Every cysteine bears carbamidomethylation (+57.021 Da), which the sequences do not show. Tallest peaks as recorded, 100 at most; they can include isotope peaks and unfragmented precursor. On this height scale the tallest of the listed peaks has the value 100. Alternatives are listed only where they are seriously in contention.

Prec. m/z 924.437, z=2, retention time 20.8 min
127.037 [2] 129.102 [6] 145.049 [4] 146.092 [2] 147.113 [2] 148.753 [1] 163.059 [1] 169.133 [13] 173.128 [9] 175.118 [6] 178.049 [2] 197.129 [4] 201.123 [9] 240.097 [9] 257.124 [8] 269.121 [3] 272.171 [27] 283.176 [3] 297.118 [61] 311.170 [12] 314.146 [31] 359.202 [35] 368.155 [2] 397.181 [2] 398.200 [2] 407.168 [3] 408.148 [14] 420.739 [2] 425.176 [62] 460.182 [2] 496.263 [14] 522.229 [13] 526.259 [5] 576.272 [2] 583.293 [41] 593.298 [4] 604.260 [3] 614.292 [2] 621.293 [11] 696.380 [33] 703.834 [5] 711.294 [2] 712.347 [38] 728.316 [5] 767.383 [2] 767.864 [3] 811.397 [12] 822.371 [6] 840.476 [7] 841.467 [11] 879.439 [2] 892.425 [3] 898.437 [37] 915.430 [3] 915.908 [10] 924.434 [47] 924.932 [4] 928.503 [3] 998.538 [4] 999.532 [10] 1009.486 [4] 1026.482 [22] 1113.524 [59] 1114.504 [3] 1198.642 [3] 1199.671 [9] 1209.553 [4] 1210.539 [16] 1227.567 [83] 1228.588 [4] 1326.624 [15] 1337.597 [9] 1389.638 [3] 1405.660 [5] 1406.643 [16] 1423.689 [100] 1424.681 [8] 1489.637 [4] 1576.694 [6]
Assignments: 169.133 -> int(PV-CO); 173.128 -> int(IS-CO); 175.118 -> y(1); 197.129 -> int(PV); 201.123 -> int(IS); 257.124 -> int(QQ); 269.121 -> a(3); 272.171 -> y(2); 297.118 -> b(3); 311.170 -> int(PVN); 314.146 -> int(GQQ); 359.202 -> y(3); 397.181 -> a(4); 398.200 -> int(PVNS); 407.168 -> b(4)-H2O; 408.148 -> b(4)-NH3; 425.176 -> b(4); 496.263 -> y(4); 522.229 -> b(5); 526.259 -> int(PVNSQ); 583.293 -> y(5); 593.298 -> a(6); 614.292 -> y(11)^2; 621.293 -> b(6); 696.380 -> y(6); 703.834 -> y(13)-NH3^2; 712.347 -> y(13)^2; 767.864 -> y(14)-NH3^2; 811.397 -> y(7); 822.371 -> b(8); 898.437 -> y(8); 915.430 -> precursor-H2O^2; 924.434 -> precursor^2; 924.932 -> precursor^2 13C; 1113.524 -> y(10); 1209.553 -> y(11)-H2O; 1210.539 -> y(11)-NH3; 1227.567 -> y(11); 1326.624 -> y(12); 1423.689 -> y(13); 1424.681 -> y(13) 13C; 1576.694 -> b(15)
Peptide call: (pyro)-QGQQPVNSQSDISHSPR, probability 99%
Mods: cyclisation to pyroglutamate on the N-terminus
Theoretical neutral mass: 1846.8558 Da
Measured neutral mass: 1846.859 Da

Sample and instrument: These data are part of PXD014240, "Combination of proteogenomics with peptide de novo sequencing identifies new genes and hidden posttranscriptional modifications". Source species: Sordaria macrospora. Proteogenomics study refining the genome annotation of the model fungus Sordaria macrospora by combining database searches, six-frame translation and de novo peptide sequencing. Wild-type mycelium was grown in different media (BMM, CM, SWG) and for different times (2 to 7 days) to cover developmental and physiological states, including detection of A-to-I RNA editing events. Sample conditions: strain: R19027 (wild type); genotype: wild type; genome: PRJNA391581; material: mycelium; time: 7 days; medium: BMM liquid medium; method: trypsin digestion, pH 8. enzyme=trypsin.